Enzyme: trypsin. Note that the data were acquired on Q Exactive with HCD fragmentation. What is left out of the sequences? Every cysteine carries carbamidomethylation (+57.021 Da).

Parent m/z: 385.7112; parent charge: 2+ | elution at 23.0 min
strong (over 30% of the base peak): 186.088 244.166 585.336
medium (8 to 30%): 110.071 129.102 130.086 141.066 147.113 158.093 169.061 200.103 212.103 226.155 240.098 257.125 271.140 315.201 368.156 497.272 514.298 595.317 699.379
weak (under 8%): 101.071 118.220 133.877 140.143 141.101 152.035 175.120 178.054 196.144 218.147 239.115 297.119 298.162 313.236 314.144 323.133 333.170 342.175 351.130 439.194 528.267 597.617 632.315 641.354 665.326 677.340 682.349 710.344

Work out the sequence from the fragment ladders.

The precursor m/z of 385.7112 at charge 2+ translates to a neutral mass of 769.408 Da.

From a start of water plus a proton (19.018), the y ions read from the C-terminal end:
y1 147.113: +128.095 = K
y2 244.166: +97.053 = P
y3 315.201: +71.035 = A
y5 514.298: +199.097 = a gap consistent with A + Q
y6 585.336: +71.038 = A
y7 699.379: +114.043 = N
MH+ - last y ion: 71.04 = A

b series, reading in from the N-terminus, initial value a proton (1.007):
b2 186.088: +185.081 = a gap consistent with A + N, or G + Q
b3 257.125: +71.037 = A

Together the steps give ANA<199.097>APK, with each open stretch written as its mass.

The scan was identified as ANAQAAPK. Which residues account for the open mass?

The gap of 199.097 is QA, calculated 199.096.
Its calculated mass is 769.408 Da, and the precursor gives 769.408.

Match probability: 99%
Interpreted peaks: 101.071 imm Q, 129.102 y1-H2O, 130.086 y1-NH3, 147.113 y1, 158.093 a2, 169.061 b2-NH3, 186.088 b2, 200.103 AQ internal, 226.155 y2-H2O, 239.115 b3-H2O, 240.098 b3-NH3, 244.166 y2, 257.125 b3, 271.140 AQA internal, 314.144 NAQ internal, 315.201 y3, 342.175 AQAA internal, 368.156 b4-NH3, 439.194 b5-NH3, 497.272 y5-NH3, 514.298 y5, 585.336 y6, 682.349 y7-NH3, 699.379 y7